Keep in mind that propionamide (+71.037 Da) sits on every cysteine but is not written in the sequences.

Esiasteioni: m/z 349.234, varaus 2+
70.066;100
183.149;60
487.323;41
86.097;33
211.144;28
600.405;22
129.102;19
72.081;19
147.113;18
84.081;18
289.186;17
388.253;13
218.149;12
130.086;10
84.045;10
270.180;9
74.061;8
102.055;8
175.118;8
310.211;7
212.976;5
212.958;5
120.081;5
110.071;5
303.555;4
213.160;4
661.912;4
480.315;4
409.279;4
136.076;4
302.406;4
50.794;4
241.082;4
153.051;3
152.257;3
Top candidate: PLVVAAK (firm)
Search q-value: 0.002
Protein match: Mitochondrial peptide methionine sulfoxide reductase (MSRA, P54149)
Taxon: Bos taurus
Precursor neutral mass: 696.453 Da
Stretches of unproven order: none
Ion assignments:
| m/z | ion |
|---|---|
| 70.066 | imm. P |
| 72.081 | imm. V |
| 84.081 | imm. K-NH3 |
| 86.097 | imm. L/I |
| 129.102 | y1-H2O |
| 130.086 | y1-NH3 |
| 147.113 | y1 |
| 183.149 | a2 |
| 211.144 | b2 |
| 213.160 | internal-LV |
| 218.149 | y2 |
| 270.180 | internal-VVA |
| 289.186 | y3 |
| 310.211 | b3 |
| 388.253 | y4 |
| 409.279 | b4 |
| 480.315 | b5 |
| 487.323 | y5 |
| 600.405 | y6 |

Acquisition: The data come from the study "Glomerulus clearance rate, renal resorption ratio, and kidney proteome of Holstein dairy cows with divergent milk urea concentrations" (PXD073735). Taxon: Bos taurus. The sample: strain: German Holstein; material: kidney cortex and medulla; medium: total mixed ration, 15% crude protein. Cleaved with trypsin. Instrument = Q Exactive HF.